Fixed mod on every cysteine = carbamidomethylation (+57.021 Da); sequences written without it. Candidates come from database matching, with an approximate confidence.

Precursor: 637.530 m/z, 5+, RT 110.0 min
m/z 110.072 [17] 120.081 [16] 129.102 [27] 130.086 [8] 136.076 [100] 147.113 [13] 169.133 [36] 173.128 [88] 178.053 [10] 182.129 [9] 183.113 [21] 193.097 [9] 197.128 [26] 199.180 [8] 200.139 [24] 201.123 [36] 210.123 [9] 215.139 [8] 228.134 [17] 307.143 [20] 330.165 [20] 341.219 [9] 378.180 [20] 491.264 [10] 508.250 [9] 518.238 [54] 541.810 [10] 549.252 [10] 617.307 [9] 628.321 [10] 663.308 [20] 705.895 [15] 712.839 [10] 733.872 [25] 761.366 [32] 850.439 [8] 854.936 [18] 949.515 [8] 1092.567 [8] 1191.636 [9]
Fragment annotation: H immonium = 110.072, y(1)-H2O = 129.102, y(1)-NH3 = 130.086, Y immonium = 136.076, y(1) = 147.113, int(PV-CO) = 169.133, int(IS-CO) = 173.128, int(IS-H2O) = 183.113, int(PV) = 197.128, a(2) = 200.139, int(IS) = 201.123, b(2)-H2O = 210.123, b(2) = 228.134, y(2) = 307.143, b(3) = 341.219, y(3) = 378.180, y(4) = 491.264, b(10)-H2O^2 = 541.810, y(9)^2 = 549.252, y(5) = 628.321, y(11)^2 = 663.308, b(14)-H2O^2 = 705.895, y(12)^2 = 712.839, y(13)^2 = 761.366
Leading candidate: QVIILNHPGQISAGYAPVLDCHTAHIACK - 0.90
Modifications: only the fixed ones
Theoretical neutral mass: 3182.6117 Da
Matched intensity: 72%
Bond coverage: 11 of 28
Order not shown by the fragments: Q1-V2, I4-A16, L19-D20, C21-A24

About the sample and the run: The sample under study is from Homo sapiens. The sample: material: peripheral blood mononuclear cells; treatment: inflammatory stimulation; extract: cytoplasmic protein fraction; method: Q Exactive, shotgun LC-MS/MS. Fragmentation | HCD.